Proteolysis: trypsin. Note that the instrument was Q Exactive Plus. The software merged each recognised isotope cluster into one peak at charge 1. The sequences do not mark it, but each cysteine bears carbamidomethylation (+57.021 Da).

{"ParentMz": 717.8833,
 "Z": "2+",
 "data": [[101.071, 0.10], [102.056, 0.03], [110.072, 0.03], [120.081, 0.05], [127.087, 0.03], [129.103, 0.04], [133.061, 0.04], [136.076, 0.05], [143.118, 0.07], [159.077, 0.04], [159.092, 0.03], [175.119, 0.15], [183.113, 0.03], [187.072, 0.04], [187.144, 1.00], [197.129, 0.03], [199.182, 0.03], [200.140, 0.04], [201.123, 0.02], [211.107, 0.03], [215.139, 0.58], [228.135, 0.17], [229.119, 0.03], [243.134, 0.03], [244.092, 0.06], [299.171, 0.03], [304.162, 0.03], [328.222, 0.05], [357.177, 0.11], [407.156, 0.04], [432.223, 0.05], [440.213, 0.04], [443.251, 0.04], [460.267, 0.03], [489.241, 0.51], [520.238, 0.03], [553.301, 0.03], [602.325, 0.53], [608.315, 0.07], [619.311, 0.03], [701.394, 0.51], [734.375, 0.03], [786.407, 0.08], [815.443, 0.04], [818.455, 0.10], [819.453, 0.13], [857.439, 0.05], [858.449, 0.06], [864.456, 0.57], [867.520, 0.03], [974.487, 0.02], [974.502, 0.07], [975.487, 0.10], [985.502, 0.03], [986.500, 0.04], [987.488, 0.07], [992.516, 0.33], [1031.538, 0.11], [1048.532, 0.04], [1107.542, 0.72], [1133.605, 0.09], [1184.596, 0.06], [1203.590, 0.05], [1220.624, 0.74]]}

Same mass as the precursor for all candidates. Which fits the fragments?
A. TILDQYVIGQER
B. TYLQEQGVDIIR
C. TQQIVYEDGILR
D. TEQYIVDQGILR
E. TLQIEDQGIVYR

A, which is TILDQYVIGQER. Matched b and y ions per candidate: 14 for A, 1 for B, 1 for C, 3 for D and 3 for E.

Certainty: very high, 99%
Explained peaks:
175.119  y1
304.162  y2
432.223  y3
489.241  y4
602.325  y5
701.394  y6
864.456  y7
992.516  y8
1107.542  y9
1220.624  y10
215.139  b2
328.222  b3
443.251  b4
734.375  b6
974.502  y8-H2O
975.487  y8-NH3
1203.590  y10-NH3
197.129  b2-H2O
553.301  b5-H2O
187.144  a2
201.123  int. LD-CO
229.119  int. LD
244.092  int. DQ
299.171  int. IGQ
357.177  int. LDQ
407.156  int. DQY
520.238  int. LDQY
101.071  Imm-Q
102.056  Imm-E
136.076  Imm-Y